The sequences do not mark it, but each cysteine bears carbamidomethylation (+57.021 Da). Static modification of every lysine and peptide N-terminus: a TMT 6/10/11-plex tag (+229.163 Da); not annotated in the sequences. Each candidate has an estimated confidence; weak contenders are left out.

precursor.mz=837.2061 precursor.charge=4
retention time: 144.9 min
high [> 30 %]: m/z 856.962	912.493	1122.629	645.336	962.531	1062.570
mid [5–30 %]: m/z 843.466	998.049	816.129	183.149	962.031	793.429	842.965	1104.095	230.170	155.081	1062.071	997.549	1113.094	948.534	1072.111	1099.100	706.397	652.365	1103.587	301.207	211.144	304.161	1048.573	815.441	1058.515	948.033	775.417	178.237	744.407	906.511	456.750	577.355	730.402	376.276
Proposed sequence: AYLESLGPSRPSPQPLAETPIPGLPEFPR - firm, 99%
Elemental formula: C151[13C]4H242N37[15N]O44; Theoretical neutral mass: 3344.7972 Da; Backbone bonds with an ion: 15 of 28; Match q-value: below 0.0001; Protein: Tensin 1 (TNS1, A0ABI7Y9K7)
Peak identities: 155.081 is int. GP; 183.149 is int. PL-CO; 211.144 is int. PL; 230.170 is tag ion; 301.207 is b_1; 456.750 is y_8++; 577.355 is b_3; 645.336 is y_5; 652.365 is b_10++; 706.397 is b_4; 744.407 is b_12++; 775.417 is b_5-H2O; 793.429 is b_5; 815.441 is y_7; 856.962 is b_14++; 906.511 is b_6; 912.493 is y_8; 962.031 is b_16++; 962.531 is b_16++ isotope; 997.549 is b_17++; 998.049 is b_17++ isotope; 1062.071 is b_18++; 1062.570 is b_18++ isotope; 1103.587 is b_19-H2O++; 1104.095 is b_19-H2O++ isotope; 1122.629 is y_10

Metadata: Derived from Felis catus. Digestion enzyme: trypsin. The measurements were made on Orbitrap Fusion Lumos.